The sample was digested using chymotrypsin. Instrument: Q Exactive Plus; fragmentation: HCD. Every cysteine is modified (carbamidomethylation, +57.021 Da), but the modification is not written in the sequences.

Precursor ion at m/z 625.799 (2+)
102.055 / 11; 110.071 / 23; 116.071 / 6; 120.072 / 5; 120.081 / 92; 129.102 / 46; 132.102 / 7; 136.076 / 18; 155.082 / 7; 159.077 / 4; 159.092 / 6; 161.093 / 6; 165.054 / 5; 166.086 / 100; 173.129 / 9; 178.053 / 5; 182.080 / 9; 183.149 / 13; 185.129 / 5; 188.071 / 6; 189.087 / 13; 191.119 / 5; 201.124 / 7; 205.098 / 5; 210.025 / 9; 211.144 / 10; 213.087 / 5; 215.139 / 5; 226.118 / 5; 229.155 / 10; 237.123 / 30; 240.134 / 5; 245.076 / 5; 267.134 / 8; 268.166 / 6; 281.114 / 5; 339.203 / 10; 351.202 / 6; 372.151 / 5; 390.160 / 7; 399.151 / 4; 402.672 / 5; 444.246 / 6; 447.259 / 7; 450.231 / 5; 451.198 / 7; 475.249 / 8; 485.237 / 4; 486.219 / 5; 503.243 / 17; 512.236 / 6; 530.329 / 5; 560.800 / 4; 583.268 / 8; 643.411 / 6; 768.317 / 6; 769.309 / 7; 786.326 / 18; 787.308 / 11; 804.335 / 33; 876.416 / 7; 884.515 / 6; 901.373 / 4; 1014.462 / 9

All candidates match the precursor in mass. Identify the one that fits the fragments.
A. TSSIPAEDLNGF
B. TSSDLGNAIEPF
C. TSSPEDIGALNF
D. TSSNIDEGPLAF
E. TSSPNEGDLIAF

TSSNIDEGPLAF, choice D.

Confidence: 99%
Peak labels:
E immonium	102.055
F immonium	120.081
internal-GP	155.082
a_2	161.093
y_1	166.086
internal-PL-CO	183.149
internal-LA	185.129
b_2	189.087
internal-PL	211.144
y_2	237.123
internal-DE	245.076
internal-GPL	268.166
internal-GPLA	339.203
b_4-H2O	372.151
b_4	390.160
internal-DEGP	399.151
y_4	447.259
a_5	475.249
b_5-H2O	485.237
b_5-NH3	486.219
b_5	503.243
b_8-H2O	786.326
b_8-NH3	787.308
b_8	804.335
b_10	1014.462